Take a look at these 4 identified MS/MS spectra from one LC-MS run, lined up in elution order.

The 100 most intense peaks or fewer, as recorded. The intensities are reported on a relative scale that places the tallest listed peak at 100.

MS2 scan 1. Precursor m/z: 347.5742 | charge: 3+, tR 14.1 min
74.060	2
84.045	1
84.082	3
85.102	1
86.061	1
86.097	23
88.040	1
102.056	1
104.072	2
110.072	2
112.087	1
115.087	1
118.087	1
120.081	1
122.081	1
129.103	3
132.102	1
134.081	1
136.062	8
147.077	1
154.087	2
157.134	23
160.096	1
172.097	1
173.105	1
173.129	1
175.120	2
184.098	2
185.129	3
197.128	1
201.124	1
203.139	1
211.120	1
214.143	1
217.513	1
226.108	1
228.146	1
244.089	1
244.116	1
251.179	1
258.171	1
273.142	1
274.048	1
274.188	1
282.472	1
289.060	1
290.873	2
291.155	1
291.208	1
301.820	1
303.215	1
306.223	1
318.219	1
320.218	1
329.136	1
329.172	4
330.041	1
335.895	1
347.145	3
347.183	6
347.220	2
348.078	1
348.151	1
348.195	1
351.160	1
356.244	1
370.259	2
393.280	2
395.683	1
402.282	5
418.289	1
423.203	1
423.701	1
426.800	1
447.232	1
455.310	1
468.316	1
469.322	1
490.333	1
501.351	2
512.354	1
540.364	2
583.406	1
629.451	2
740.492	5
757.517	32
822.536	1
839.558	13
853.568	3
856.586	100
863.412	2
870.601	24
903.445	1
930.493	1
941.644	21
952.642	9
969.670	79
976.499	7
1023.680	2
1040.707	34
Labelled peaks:
856.59	y7
969.67	y8
1040.71	precursor
86.10	immonium L/I
157.13	a2
839.56	y7-NH3
952.64	y8-NH3
402.28	y3
185.13	b2
84.08	immonium K-NH3
629.45	y5
540.36	b5
501.35	y4
393.28	y6^2
320.22	b6^2
356.24	internal-ARK
251.18	y4^2
112.09	immonium R-NH3
274.19	y2
228.15	internal-AR
118.09	y1
455.31	internal-ARKV
Peptide: ALARKVKRV
Est. probability: 0.99
Modified residues: none | Theoretical neutral mass: 1039.6978 Da | Backbone bonds with an ion: 8 of 8 | Species: Homo sapiens | Residues whose order the peaks leave open: none

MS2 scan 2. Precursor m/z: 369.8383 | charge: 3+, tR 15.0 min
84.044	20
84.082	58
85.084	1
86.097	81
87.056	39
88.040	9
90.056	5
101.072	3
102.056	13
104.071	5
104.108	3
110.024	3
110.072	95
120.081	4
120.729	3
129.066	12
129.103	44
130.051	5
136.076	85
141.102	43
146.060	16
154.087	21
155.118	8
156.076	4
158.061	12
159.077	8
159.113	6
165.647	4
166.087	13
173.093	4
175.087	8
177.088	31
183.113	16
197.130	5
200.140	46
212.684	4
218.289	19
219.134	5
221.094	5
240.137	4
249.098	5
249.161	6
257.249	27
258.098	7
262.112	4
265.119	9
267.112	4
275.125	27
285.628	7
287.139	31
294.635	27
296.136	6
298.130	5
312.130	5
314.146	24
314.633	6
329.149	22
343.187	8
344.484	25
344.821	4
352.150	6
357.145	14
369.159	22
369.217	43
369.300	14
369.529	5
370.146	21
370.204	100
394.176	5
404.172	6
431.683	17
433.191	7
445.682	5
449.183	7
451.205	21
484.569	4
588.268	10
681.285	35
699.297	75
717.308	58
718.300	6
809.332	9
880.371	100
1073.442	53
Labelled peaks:
880.37	y7
110.07	immonium H
136.08	immonium Y
86.10	immonium L/I
699.30	y6-H2O
717.31	y6
200.14	a2
87.06	a1
177.09	y2
294.64	y5^2
275.13	internal-HH
314.15	y3
329.15	b5^2
451.21	y4
84.04	immonium E-H2O
431.68	y7-H2O^2
102.06	immonium E
588.27	y5
159.08	y2-H2O
285.63	y5-H2O^2
433.19	y4-H2O
404.17	internal-EHH
296.14	y3-H2O
249.10	internal-EH-H2O
90.06	y1
267.11	internal-EH
Peptide: NLYEHHHSA
Est. probability: 0.99
Modified residues: none | Theoretical neutral mass: 1106.4894 Da | Backbone bonds with an ion: 7 of 8 | Species: Homo sapiens | Residues whose order the peaks leave open: N1-L2

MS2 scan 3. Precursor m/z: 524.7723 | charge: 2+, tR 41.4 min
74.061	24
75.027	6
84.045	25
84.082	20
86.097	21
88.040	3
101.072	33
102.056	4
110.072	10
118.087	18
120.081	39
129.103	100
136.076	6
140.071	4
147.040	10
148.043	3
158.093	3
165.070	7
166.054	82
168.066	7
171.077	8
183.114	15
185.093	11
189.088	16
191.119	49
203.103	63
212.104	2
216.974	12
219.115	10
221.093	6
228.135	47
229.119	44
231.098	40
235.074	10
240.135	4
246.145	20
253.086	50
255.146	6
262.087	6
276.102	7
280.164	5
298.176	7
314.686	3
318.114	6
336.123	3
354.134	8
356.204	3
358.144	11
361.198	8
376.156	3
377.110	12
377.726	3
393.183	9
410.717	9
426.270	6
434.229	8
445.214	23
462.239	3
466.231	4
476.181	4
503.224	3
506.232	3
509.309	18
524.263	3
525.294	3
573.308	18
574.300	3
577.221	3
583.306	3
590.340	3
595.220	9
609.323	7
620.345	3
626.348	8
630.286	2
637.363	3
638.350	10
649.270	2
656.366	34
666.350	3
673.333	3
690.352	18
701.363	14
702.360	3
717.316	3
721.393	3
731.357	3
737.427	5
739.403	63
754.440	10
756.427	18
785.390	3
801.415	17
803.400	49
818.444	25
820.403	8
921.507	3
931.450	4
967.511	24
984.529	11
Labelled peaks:
203.10	a2
739.40	b7-CH4SO
803.40	b7
228.14	y2-H2O
229.12	y2-NH3
231.10	b2
656.37	b6
101.07	immonium Q
84.05	immonium E-H2O
818.44	y7
74.06	a1
445.21	internal-PSLM[Oxidation]
86.10	immonium L/I
246.15	y2
84.08	immonium K-NH3
118.09	y1
690.35	y6
801.42	y7-NH3
638.35	b6-H2O
393.18	y3
626.35	y6-CH4SO
298.18	internal-PSL
426.27	internal-KPSL
280.16	internal-PSL-H2O
102.06	immonium E
466.23	b8^2
931.45	b8
376.16	y3-NH3
673.33	y6-NH3
785.39	b7-H2O
Peptide: TEKPSLM[Oxidation]QV
Est. probability: 0.99
Modified residues: oxidation on M7 | Theoretical neutral mass: 1047.5270 Da | Backbone bonds with an ion: 5 of 8 | Species: Homo sapiens | Residues whose order the peaks leave open: T1-E2, P4-L6

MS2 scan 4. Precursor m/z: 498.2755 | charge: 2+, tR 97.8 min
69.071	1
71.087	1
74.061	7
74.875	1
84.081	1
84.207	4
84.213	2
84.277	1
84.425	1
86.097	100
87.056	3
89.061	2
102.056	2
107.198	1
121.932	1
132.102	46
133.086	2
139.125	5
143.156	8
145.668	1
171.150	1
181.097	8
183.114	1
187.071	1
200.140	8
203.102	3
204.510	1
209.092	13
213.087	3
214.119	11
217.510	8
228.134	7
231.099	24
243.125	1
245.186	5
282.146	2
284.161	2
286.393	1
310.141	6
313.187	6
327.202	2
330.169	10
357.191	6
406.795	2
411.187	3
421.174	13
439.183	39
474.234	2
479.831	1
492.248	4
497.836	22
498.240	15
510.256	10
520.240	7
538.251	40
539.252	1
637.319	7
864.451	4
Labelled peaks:
86.10	immonium L/I
132.10	y1
538.25	b5
439.18	b4
231.10	internal-TE
209.09	b2
421.17	b4-H2O
214.12	internal-VN
330.17	internal-TEV
510.26	a5
181.10	a2
200.14	internal-NI-CO
637.32	b6
74.06	immonium T
520.24	b5-H2O
228.13	internal-NI
313.19	internal-VVN
310.14	b3
245.19	y2
864.45	b8
87.06	immonium N
203.10	internal-TE-CO
411.19	a4
213.09	internal-TE-H2O
102.06	immonium E
282.15	a3
327.20	internal-VNI
539.25	b5+i
Peptide: [Gln->pyro-Glu]-QPTEVVNIL
Est. probability: 0.99
Modified residues: cyclisation to pyroglutamate on the N-terminus | Theoretical neutral mass: 994.5335 Da | Backbone bonds with an ion: 7 of 8 | Species: Homo sapiens | Residues whose order the peaks leave open: Q1-P2

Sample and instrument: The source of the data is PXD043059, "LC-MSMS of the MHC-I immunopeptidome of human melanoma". The analysed material came from Homo sapiens. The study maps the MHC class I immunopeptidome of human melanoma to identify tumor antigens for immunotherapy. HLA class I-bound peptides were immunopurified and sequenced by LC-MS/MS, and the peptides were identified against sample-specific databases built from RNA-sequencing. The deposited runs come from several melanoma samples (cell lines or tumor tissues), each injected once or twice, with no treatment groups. Sample preparation did not include digestion with a protease. Instrument: orbitrap.